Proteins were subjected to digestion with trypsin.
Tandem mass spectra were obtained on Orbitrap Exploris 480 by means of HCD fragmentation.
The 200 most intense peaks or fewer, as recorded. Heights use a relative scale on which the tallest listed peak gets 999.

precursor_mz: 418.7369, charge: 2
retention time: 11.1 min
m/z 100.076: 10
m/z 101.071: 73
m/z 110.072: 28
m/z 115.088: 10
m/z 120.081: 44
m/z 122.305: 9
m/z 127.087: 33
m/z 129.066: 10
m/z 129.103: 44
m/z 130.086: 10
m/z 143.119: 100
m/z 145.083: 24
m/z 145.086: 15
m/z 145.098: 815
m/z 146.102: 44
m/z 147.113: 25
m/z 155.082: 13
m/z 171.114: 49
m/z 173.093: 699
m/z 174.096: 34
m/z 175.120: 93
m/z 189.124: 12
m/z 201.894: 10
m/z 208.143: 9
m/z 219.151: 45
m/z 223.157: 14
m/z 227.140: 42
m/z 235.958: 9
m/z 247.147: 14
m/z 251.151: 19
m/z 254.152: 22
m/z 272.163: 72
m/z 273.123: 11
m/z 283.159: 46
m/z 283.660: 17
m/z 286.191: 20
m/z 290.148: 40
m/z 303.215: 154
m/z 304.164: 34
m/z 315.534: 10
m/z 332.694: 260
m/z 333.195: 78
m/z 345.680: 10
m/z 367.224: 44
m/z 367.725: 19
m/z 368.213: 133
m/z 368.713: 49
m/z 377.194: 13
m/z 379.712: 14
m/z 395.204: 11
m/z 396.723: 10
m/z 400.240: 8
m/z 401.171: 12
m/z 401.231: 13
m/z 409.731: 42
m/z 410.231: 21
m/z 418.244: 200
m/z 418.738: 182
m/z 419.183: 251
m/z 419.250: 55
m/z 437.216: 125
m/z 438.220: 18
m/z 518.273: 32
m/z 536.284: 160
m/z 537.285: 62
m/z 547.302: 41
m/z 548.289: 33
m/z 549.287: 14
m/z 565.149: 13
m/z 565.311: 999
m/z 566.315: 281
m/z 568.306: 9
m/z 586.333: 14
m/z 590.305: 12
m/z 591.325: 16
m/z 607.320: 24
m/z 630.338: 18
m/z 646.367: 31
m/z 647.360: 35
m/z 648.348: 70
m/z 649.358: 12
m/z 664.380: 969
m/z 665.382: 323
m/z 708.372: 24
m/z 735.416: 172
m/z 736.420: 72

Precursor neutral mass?
Taking the proton mass 1.00728 off the m/z and then multiplying by 2 gives 835.459 Da.

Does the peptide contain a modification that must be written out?
No reportable modification.

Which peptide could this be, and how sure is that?
TAVFDRK
Confidence in the match: firm, 98%
Alternatives: none

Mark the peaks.
imm(F): 120.081
y(1)-H2O: 129.103
y(1)-NH3: 130.086
int(AV-CO): 143.119
a(2): 145.098
a(2)+i: 146.102
y(1): 147.113
b(2)-H2O: 155.082
int(AV): 171.114
b(2): 173.093
b(2)+i: 174.096
int(VF-CO): 219.151
int(VF): 247.147
b(3)-H2O: 254.152
b(3): 272.163
y(4)²⁺: 283.159
y(4)²⁺+i: 283.660
y(2)-NH3: 286.191
y(2): 303.215
y(5)²⁺: 332.694
y(5)²⁺+i: 333.195
b(6)²⁺: 345.680
y(6)²⁺: 368.213
y(6)²⁺+i: 368.713
p-H2O²⁺: 409.731
p-H2O²⁺+i: 410.231
p²⁺: 418.738
int(VFDR): 518.273
y(4)-H2O: 547.302
y(4)-NH3: 548.289
y(4): 565.311
y(4)+i: 566.315
y(5)-H2O: 646.367
y(5)-NH3: 647.360
y(5): 664.380
y(5)+i: 665.382
y(6): 735.416
y(6)+i: 736.420